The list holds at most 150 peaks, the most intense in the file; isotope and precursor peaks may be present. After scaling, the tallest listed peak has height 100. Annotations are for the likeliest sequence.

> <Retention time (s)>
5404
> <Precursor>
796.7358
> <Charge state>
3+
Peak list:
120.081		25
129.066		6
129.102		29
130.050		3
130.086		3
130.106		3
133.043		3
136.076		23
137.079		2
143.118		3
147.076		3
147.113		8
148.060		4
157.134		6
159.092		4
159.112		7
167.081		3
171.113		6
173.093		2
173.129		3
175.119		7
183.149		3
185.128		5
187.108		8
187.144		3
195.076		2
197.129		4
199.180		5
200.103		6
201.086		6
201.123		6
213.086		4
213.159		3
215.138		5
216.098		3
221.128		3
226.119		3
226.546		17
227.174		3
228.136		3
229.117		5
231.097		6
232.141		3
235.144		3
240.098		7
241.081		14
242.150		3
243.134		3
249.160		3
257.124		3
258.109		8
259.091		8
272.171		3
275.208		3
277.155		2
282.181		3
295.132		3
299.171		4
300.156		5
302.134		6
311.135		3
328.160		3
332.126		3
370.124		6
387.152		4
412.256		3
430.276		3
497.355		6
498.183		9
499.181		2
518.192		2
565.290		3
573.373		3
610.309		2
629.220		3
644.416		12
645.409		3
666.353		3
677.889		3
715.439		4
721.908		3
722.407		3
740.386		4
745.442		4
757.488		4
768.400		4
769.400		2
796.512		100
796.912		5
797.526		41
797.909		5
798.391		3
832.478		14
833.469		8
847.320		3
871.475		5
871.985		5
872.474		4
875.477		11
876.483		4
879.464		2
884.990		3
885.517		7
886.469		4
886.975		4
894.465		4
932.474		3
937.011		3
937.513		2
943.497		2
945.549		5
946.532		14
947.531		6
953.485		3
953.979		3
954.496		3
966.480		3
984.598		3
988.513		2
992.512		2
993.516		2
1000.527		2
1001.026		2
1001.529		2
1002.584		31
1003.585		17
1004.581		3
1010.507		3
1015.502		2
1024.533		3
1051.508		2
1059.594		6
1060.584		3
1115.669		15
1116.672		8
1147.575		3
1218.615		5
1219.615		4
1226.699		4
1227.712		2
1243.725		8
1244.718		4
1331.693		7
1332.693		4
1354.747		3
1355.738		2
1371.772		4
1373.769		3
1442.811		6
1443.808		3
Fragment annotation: 147.113 y1 +K | 275.208 y2 +K | 745.442 y6 | 832.478 y7 +S | 945.549 y8 +I | 1002.584 y9 +G | 1115.669 y10 +I | 1243.725 y11 +Q | 1371.772 y12 +Q | 1442.811 y13 +A | 721.908 y13++ | 871.475 y16++ +AEV | 937.011 y17++ +M | 259.091 b2 +EE | 847.320 b7 | 129.102 y1-H2O | 130.086 y1-NH3 | 1226.699 y11-NH3 | 1354.747 y12-NH3 | 677.889 y12-NH3++ | 992.512 y18-NH3++ | 241.081 b2-H2O | 370.124 b3-H2O | 498.183 b4-H2O | 629.220 b5-H2O | 231.097 a2 | 299.171 int VAQ | 300.156 int AEV | 328.160 int AQQ | 332.126 int MAE | 387.152 int EEQ | 412.256 int QIGI | 518.192 int EEQM | 130.106 y1-H2O isotope | 722.407 y13++ isotope | 937.513 y17++ isotope | 1003.585 y9 isotope | 1004.581 y9 2nd isotope | 1116.672 y10 isotope | 1227.712 y11-NH3 isotope | 1244.718 y11 isotope | 1443.808 y13 isotope
Top candidate: EEEQMAEVAQQIGISVEELKK
Confidence: confident
PTMs: none | Formula: C101H170N26O38S | Monoisotopic mass: 2387.1890 Da | Precursor error: -1.4 ppm | Intensity explained: 30% | Cleavages seen: 14 of 20 | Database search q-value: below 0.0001 | From protein: Pyruvate, phosphate dikinase (Ferpe_0884, H9UBV4) | Location: 636-656 | Specificity: one end was not made by the enzyme

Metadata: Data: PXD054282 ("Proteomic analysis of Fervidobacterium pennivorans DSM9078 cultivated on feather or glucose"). The sample is from Fervidobacterium pennivorans DSM 9078. The sample: strain: DSM 9078; genome: CP003260. Cleavage enzyme: trypsin. Instrument for these spectra: Orbitrap Exploris 480.